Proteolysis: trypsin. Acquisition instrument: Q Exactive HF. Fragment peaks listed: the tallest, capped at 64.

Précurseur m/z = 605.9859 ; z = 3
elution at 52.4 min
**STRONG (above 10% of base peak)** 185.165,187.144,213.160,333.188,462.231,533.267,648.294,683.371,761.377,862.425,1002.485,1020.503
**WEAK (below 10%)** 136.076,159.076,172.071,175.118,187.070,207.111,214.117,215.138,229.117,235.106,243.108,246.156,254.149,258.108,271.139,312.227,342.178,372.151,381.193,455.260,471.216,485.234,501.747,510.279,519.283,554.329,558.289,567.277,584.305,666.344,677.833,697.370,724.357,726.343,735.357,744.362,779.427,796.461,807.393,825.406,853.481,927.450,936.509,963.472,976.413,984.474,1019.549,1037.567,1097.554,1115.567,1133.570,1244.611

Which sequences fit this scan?
VLVNGAELGTTIDAESAR 99%

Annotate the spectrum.
175.118 -> y1 | 246.156 -> y2 | 333.188 -> y3 | 462.231 -> y4 | 533.267 -> y5 | 648.294 -> y6 | 761.377 -> y7 | 381.193 -> y7 2+ | 862.425 -> y8 | 963.472 -> y9 | 1020.503 -> y10 | 1133.570 -> y11 | 213.160 -> b2 | 312.227 -> b3 | 554.329 -> b6 | 683.371 -> b7 | 796.461 -> b8 | 853.481 -> b9 | 1002.485 -> y10-H2O | 501.747 -> y10-H2O 2+ | 1115.567 -> y11-H2O | 558.289 -> y11-H2O 2+ | 1244.611 -> y12-H2O | 666.344 -> b7-NH3 | 779.427 -> b8-NH3 | 936.509 -> b10-H2O | 1037.567 -> b11-H2O | 185.165 -> a2 | 159.076 -> int GT | 172.071 -> int NG | 187.070 -> int DA | 187.144 -> int TI-CO | 214.117 -> int VN | 215.138 -> int TI | 229.117 -> int ID | 243.108 -> int NGA | 258.108 -> int GAE | 271.139 -> int VNG | 342.178 -> int VNGA | 372.151 -> int NGAE

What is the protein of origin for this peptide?
ATP synthase epsilon chain (atpC, P26533), residues 76 to 93.